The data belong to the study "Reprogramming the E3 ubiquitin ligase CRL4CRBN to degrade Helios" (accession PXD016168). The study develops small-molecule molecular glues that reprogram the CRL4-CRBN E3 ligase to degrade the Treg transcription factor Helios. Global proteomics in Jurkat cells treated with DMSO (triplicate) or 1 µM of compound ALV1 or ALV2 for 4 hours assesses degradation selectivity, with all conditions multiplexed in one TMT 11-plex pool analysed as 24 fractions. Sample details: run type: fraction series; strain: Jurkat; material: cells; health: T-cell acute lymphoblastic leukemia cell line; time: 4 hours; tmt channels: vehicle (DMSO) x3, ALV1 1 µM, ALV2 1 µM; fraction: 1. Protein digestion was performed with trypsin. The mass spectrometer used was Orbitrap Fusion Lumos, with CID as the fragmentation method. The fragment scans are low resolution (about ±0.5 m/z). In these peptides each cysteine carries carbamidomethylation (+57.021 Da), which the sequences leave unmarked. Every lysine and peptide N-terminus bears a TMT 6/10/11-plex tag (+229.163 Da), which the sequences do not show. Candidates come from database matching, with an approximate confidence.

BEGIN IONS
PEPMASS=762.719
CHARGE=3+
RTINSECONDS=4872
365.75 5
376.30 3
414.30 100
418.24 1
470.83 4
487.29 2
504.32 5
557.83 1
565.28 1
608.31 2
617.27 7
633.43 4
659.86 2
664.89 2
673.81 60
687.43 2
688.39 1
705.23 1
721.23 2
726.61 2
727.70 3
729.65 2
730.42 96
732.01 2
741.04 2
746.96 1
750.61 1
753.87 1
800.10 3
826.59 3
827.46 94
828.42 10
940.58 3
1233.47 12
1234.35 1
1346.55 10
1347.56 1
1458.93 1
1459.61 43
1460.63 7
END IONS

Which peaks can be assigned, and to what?
y1 (376.30), y2 (504.32), y4 (730.42), y4++ (365.75), y5 (827.46), y5++ (414.30), y6 (940.58), y6++ (470.83), b2 (418.24), b9 (1233.47), b9++ (617.27), b10 (1346.55), b10++ (673.81), b11 (1459.61), b10-H2O++ (664.89), b11-H2O++ (721.23), y5 13C (828.42), b9 13C (1234.35), b10 13C (1347.56), b11 13C (1460.63)

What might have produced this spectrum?
TSPDEDEDDLLPPEQK
Chance of being right: 99%
Runners-up: nothing close